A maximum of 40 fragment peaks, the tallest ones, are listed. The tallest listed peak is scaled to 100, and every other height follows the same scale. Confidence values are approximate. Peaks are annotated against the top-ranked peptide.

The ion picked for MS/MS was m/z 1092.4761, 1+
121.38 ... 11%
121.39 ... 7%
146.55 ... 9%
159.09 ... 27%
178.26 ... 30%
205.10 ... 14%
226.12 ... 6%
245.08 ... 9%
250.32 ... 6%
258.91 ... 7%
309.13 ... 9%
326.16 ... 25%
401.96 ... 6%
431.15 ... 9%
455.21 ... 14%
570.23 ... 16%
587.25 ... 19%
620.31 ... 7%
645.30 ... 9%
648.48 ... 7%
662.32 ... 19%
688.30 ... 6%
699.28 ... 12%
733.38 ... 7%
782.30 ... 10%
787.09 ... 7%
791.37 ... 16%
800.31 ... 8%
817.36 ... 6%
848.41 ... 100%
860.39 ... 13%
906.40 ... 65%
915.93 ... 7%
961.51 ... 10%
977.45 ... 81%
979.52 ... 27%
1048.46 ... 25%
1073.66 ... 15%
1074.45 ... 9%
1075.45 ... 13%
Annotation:
205.10 → y1 +W
662.32 → y5
848.41 → y6 +W
977.45 → y7 +E
245.08 → b2 +DE
431.15 → b3 +W
587.25 → b4 +R
645.30 → y5-NH3
570.23 → b4-NH3
699.28 → b5-NH3
800.31 → b6-NH3
1074.45 → p-H2O
1075.45 → p-NH3
159.09 → Imm-W
Candidate peptides:
1. DEWRETAW	0.99
Theoretical neutral mass: 1091.4672 Da
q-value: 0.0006
Neutral mass: 1091.469 Da
Order not shown by the fragments: E5-A7

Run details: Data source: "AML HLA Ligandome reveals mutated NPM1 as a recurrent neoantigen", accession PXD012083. Organism of origin: Homo sapiens. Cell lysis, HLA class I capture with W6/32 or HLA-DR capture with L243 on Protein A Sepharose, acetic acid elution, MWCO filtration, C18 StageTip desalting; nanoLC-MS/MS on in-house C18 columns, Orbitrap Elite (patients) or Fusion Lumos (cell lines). Experimental condition: clinical group: acute myeloid leukemia; extract: HLA-bound peptides (immunoprecipitation). Which protease was used? None; the peptides were measured undigested. The experiment used HCD for fragmentation.